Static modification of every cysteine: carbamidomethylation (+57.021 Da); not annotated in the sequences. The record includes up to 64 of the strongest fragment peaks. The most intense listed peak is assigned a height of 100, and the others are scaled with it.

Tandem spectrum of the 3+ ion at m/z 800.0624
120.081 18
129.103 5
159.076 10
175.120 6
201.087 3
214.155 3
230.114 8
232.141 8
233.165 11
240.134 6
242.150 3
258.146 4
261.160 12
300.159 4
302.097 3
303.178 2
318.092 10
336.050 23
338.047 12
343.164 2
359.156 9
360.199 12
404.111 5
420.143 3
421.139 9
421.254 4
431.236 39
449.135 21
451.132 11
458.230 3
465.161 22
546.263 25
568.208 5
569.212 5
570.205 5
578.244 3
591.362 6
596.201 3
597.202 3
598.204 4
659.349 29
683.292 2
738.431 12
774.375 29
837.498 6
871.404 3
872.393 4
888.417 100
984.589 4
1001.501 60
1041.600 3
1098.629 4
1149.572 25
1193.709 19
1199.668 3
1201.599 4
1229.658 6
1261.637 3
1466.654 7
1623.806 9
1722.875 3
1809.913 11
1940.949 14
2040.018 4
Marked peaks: 175.120 y1 +R, 421.254 y3 +VF, 591.362 y5 +GI, 738.431 y6 +F, 837.498 y7 +V, 1623.806 y14, 1722.875 y15 +V, 1809.913 y16 +S, 1940.949 y17 +M, 2040.018 y18 +V, 159.076 b2 +TG, 230.114 b3 +A, 359.156 b4 +E, 458.230 b5 +V, 120.081 imm(F)
Hits:
* TGAEVMSVANDDENKVFGIVFR	0.99
Modifications: none; Molecular formula: C104H164N28O35S; Error: +0.8 ppm; Bond coverage: 12 of 21; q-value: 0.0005; Protein: Peptidase M16C associated domain-containing protein (LOC100836872, I1IEX5); Location: 133-154; Taxon: Brachypodium distachyon; Measured neutral mass: 2397.165 Da; Stretches of unproven order: T1-G2, A9-K15, G18-I19, V20-F21

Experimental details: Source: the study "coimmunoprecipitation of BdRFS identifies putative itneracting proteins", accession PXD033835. Biological source: Brachypodium distachyon. Recorded for this sample: material: leaf; health: healthy; extract: co-immunoprecipitation eluate, in-gel trypsin digest. The digestion used trypsin. These spectra were measured on Q Exactive HF. Charge deconvolution was applied to those fragments whose charge was readable.